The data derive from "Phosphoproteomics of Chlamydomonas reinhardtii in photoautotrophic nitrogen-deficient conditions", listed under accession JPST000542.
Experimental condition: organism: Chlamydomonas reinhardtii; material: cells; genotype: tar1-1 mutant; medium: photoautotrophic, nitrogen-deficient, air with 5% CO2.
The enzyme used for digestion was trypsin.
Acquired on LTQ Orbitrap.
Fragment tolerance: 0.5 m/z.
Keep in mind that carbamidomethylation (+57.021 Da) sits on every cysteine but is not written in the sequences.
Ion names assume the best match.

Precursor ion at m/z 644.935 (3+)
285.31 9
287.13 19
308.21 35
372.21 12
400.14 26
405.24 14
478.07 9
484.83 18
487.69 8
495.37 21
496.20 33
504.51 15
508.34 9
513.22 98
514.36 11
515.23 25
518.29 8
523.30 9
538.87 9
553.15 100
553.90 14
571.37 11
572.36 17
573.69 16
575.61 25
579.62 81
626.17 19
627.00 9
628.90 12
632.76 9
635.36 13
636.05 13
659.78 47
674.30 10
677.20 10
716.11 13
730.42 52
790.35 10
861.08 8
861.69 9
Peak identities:
405.24 → y3
518.29 → y4
308.21 → y5^2
730.42 → y6
572.36 → y9^2
628.90 → y10^2
626.17 → y16^3
677.20 → b7
790.35 → b8
659.78 → b12^2
287.13 → y2-17
523.30 → y9-98^2
508.34 → b6-98
487.69 → b10-98^2
553.15 → b11-98^2
716.11 → b14-98^2
Candidate sequences:
  GRPGS[Phospho]AALS[Phospho]DMDPITER [near certain, 99%]
Theoretical neutral mass: 1931.7850 Da
Order not shown by the fragments: R2-A7, S9-M11, T15-R17